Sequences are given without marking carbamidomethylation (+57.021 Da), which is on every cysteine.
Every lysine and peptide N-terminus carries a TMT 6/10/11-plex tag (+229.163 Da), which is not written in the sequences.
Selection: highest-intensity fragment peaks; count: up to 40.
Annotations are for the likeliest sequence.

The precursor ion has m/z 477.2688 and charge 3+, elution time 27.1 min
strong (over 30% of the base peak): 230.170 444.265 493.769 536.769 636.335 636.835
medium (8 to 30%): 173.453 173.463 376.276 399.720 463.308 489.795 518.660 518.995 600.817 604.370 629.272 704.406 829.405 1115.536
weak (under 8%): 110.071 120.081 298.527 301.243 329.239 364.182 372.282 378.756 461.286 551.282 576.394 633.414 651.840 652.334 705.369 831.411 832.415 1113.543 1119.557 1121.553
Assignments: none
Peptide matches: no reliable match

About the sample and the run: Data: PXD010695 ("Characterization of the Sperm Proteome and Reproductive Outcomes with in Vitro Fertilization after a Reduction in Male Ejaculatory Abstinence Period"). Taxon: Homo sapiens. Proteolysis was carried out with trypsin. Recorded with HCD fragmentation (instrument: Orbitrap Fusion).